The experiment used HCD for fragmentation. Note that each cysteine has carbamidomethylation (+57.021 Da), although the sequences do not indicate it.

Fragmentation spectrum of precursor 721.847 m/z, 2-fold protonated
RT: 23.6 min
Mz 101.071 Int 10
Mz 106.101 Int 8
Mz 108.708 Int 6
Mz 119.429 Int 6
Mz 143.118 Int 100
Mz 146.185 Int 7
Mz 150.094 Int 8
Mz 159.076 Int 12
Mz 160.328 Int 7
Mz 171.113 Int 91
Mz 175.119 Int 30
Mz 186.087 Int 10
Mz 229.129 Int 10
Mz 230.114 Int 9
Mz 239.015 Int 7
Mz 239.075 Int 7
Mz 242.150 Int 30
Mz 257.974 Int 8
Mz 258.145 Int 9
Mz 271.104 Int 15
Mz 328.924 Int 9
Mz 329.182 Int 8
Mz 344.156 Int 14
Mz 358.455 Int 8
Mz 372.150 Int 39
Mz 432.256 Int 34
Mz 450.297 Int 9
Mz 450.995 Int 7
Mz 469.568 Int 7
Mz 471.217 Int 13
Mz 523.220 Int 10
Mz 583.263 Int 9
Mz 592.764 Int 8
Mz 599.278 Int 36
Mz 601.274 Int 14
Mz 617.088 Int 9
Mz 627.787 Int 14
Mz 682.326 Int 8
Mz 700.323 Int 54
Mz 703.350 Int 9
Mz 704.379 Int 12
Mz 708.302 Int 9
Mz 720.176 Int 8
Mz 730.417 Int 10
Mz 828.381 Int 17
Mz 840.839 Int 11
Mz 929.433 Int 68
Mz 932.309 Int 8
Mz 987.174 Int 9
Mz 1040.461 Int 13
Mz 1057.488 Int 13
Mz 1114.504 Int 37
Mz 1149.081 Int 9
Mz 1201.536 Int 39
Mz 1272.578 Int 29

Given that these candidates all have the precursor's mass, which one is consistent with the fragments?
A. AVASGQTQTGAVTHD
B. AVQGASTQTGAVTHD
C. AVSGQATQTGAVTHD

A
Tally of matched b and y ions: 15 for A, 9 for B and 10 for C.

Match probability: 99%
Annotated peaks: 271.104 is y2, 372.150 is y3, 471.217 is y4, 599.278 is y6, 700.323 is y7, 828.381 is y8, 929.433 is y9, 1057.488 is y10, 1114.504 is y11, 1201.536 is y12, 601.274 is y12^2+, 1272.578 is y13, 171.113 is b2, 242.150 is b3, 329.182 is b4, 1040.461 is y10-NH3, 592.764 is y12-NH3^2+, 627.787 is y13-H2O^2+, 143.118 is a2, 159.076 is int(AS), 186.087 is int(GQ), 230.114 is int(QT), 258.145 is int(VAS), 344.156 is int(ASGQ), 101.071 is imm. Q